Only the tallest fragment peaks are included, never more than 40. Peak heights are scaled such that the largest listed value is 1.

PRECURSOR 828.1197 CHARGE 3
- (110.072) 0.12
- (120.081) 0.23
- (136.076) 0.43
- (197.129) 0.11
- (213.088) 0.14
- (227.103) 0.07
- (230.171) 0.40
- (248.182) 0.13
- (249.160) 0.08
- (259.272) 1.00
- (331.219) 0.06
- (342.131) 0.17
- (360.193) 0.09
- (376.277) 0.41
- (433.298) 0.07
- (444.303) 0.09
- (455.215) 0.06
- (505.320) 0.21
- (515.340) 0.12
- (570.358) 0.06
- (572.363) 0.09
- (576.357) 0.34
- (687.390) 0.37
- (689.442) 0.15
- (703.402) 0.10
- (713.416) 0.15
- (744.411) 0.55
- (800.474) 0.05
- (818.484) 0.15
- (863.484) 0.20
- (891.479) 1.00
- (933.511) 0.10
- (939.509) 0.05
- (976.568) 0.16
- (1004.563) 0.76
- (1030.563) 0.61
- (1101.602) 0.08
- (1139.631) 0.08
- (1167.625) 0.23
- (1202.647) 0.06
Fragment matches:
  376.277 y1
  505.320 y2
  576.357 y3
  689.442 y4
  818.484 y5
  933.511 y6
  1030.563 y7
  1101.602 y8
  1202.647 y9
  331.219 b1
  444.303 b2
  515.340 b3
  572.363 b4
  687.390 b5
  744.411 b6
  891.479 b7
  1004.563 b8
  1167.625 b9
  800.474 y5-H2O
  863.484 a7
  976.568 a8
  1139.631 a9
  213.088 int. PD
  342.131 int. PDE
  455.215 int. PDEL
  120.081 immonium F
  136.076 immonium Y
  230.171 tag ion
Sequence: (tmt)-TLAGN(deam)GFLYLTAPDELAEK(tmt), probability 99%
Mods: a TMT 6/10/11-plex tag on the N-terminus, deamidation on N5 and a TMT 6/10/11-plex tag on K19
Monoisotopic mass: 2481.3409 Da
Share of listed intensity explained: 78%
Backbone bonds with an ion: 18 of 18
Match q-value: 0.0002
From protein: Major intracellular serine protease (isp, P11018)
Protein positions: 292-310
Observed mass: 2481.337 Da

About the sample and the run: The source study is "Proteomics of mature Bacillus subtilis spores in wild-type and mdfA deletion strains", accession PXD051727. Source species: Bacillus subtilis PY79. Sample conditions: strain: PY79; material: mature spores; extract: high pH reversed-phase peptide fraction; fraction: 4. Proteins were cut into peptides with trypsin. Acquisition was done on Orbitrap Fusion.